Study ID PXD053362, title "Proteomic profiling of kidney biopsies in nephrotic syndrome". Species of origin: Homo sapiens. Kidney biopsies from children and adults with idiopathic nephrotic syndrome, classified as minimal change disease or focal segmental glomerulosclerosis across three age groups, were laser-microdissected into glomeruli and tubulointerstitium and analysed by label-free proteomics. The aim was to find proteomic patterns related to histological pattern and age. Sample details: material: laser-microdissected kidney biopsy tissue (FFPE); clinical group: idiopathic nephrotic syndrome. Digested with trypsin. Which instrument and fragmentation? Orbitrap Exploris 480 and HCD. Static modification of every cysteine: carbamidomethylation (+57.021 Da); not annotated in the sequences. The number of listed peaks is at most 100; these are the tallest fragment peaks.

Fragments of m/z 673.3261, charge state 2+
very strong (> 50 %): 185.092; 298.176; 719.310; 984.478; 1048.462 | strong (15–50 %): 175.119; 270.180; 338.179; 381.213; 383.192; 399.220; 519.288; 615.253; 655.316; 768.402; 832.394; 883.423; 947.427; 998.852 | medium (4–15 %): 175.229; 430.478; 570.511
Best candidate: [Acetyl]-AALTDLSFM[Oxidation]YR (very strong)
PTMs: acetylation on the N-terminus and oxidation on M9
Molecular formula: C60H92N14O19S
Theoretical neutral mass: 1344.6384 Da
Error: -0.6 ppm
Bond coverage: 7 of 10
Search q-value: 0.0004
Protein: Short-chain dehydrogenase/reductase family 9C member 7 (SDR9C7, Q8NEX9)
Protein positions: 2-12
Organism: Homo sapiens
Precursor neutral mass: 1344.638 Da
Identified fragments: 175.119 is y1 | 185.092 is b2 | 270.180 is a3 | 298.176 is b3 | 338.179 is y2 | 381.213 is b4-H2O | 399.220 is b4 | 615.253 is y4-NH3 | 655.316 is y5-CH4SO | 719.310 is y5 | 768.402 is y6-CH4SO | 832.394 is y6 | 883.423 is y7-CH4SO | 947.427 is y7 | 1048.462 is y8